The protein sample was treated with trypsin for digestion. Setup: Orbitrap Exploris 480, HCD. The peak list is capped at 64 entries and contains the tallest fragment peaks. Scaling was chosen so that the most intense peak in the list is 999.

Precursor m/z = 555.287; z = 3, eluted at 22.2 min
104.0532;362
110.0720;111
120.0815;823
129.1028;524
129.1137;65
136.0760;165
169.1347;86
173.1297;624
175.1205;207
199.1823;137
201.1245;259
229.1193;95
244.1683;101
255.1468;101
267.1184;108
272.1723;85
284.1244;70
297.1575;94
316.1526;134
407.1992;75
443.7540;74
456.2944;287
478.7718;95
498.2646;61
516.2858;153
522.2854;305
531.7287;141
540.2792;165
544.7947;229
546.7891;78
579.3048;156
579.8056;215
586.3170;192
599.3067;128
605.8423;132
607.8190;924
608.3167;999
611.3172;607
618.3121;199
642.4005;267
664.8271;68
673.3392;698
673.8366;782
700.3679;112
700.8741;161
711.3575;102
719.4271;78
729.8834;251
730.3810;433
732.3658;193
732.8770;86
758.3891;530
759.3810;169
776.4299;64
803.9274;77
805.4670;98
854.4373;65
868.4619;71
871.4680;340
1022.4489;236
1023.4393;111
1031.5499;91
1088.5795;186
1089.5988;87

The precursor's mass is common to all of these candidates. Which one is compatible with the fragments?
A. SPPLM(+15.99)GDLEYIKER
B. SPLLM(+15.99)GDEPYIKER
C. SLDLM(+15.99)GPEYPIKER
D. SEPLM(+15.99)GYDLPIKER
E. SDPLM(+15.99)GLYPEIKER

Answer: C

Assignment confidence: confident, 99%
Ions assigned:
175.1205  y1+
642.4005  y5+
805.4670  y6+
1031.5499  y8+
516.2858  y8++
1088.5795  y9+
544.7947  y9++
618.3121  y10++
732.3658  y12++
201.1245  b2+
316.1526  b3+
1022.4489  b9+
586.3170  y10-CH4SO++
700.3679  y12-CH4SO++
173.1297  a2+
284.1244  int GPE
104.0532  immonium M
129.1137  immonium R
136.0760  immonium Y
700.8741  y12-CH4SO++ isotope
Probably mixed in: KGEPQAFLMGNSATGRDLAPR/4 at m/z 554.79, with y2+ 272.1723, y4+ 456.2944, b5+ 540.2792, b6+ 611.3172, b7+ 758.3891, b8+ 871.4680